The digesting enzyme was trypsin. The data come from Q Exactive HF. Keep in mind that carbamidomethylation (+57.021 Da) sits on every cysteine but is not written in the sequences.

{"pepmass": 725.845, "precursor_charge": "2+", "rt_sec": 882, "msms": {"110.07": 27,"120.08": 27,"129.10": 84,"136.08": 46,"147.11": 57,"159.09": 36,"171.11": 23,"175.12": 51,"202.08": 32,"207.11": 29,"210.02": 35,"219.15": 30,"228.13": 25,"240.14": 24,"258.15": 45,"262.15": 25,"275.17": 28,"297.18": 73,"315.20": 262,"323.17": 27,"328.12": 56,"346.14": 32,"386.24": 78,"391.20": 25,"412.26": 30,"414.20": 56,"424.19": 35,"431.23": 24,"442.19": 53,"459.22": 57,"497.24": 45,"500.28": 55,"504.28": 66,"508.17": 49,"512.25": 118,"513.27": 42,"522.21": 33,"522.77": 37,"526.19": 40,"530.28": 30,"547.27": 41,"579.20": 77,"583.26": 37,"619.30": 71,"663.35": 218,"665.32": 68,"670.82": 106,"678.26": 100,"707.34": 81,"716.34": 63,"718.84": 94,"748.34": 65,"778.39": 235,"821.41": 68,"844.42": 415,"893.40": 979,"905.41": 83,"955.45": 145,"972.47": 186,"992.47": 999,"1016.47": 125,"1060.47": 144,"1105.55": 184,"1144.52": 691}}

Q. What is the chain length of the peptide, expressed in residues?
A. Residues: 14.

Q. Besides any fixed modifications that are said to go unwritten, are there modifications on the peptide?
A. No modifications to list.

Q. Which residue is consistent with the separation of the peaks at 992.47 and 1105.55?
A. Gap: 113.08 | Match: leucine or isoleucine (L/I) | Residue mass: 113.08

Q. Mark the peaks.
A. {"y1-H2O+": 129.10, "immonium Y": 136.08, "y1+": 147.11, "internal SN": 202.08, "internal NL": 228.13, "internal APA": 240.14, "y3+": 315.20, "b4-H2O+": 328.12, "b4+": 346.14, "y4+": 386.24, "b5-NH3+": 442.19, "b5+": 459.22, "y5+": 500.28, "internal DDYN": 508.17, "y6+": 663.35, "y8+": 893.40, "y9+": 992.47, "y10+": 1105.55}

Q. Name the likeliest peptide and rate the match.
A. GSSNLVDDYNAPAK 0.99

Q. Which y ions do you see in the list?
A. y1, y3, y4, y5, y6, y8, y9 and y10.